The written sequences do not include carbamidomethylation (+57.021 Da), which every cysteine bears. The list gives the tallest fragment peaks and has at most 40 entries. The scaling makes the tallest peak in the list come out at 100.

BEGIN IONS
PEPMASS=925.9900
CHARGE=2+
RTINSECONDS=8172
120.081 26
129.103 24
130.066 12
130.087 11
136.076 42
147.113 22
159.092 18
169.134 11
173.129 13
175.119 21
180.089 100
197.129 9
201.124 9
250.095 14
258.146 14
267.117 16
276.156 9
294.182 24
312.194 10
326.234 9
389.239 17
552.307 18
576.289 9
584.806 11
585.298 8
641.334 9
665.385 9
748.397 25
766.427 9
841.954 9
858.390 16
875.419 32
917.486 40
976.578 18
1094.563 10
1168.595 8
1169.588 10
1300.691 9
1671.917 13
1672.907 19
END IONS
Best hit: [Acetyl]-HSQFIGYPITLYLEK
Estimated confidence: 0.50
Not ruled out: [Acetyl]-HSQFLGYPITLYLEK (0.50)
I/L variants: identical fragment masses.
Observed mass: 1849.965 Da
Peak assignments (top candidate): 120.081 (immonium F), 129.103 (y1-H2O), 130.087 (y1-NH3), 136.076 (immonium Y), 147.113 (y1), 258.146 (y2-H2O), 276.156 (y2), 294.182 (internal-PIT-H2O), 312.194 (internal-PIT), 389.239 (y3), 552.307 (y4), 641.334 (b11-H2O(2+)), 665.385 (y5), 766.427 (y6), 858.390 (b7-NH3), 875.419 (b7), 917.486 (p-NH3(2+)), 976.578 (y8), 1168.595 (b10-H2O), 1671.917 (y14), 1672.907 (y14 13C)

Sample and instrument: organism=Homo sapiens. Sample details: run type: fraction series; strain: HEK293; material: cells; dose: 250 µg peptide; fraction: 06. Proteins were cut into peptides with trypsin. Fragmentation: HCD.